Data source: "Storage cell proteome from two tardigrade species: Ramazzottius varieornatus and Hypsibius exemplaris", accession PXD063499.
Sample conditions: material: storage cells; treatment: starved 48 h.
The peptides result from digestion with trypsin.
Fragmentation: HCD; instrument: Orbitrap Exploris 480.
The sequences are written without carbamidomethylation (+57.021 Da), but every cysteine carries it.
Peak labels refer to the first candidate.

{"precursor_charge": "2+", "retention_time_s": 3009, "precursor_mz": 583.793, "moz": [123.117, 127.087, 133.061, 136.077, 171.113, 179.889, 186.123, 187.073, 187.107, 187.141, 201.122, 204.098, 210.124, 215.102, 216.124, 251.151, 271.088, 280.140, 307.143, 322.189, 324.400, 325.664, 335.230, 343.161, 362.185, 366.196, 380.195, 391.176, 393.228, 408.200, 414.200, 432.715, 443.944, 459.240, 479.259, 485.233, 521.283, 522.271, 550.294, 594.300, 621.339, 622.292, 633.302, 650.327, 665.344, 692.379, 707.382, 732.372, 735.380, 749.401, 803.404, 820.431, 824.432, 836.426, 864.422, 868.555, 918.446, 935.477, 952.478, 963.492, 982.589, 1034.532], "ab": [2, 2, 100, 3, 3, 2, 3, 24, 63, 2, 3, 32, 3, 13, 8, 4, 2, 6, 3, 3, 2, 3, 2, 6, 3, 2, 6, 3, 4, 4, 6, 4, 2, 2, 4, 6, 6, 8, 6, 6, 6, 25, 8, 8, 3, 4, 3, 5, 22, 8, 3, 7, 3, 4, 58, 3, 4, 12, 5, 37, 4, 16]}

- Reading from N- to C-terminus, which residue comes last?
  Asparagine, symbol N.

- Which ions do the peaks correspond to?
  133.061 y1 +N
204.098 y2 +A
824.432 y8
952.478 y9 +Q
215.102 b2 +DV
343.161 b3 +Q
414.200 b4 +A
485.233 b5 +A
622.292 b6 +H
735.380 b7 +I
864.422 b8 +E
432.715 b8++
963.492 b9 +V
1034.532 b10 +A
187.073 y2-NH3
187.107 a2
594.300 a6
707.382 a7
836.426 a8
171.113 int(VA)
251.151 int(HI)
280.140 int(AAH)
322.189 int(AHI)
362.185 int(HIE-H2O)
380.195 int(HIE)
408.200 int(QAAH)
479.259 int(HIEV)

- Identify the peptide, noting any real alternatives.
  DVQAAHIEVAN
Match confidence: near certain

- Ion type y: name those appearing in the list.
  y1, y2, y8 and y9.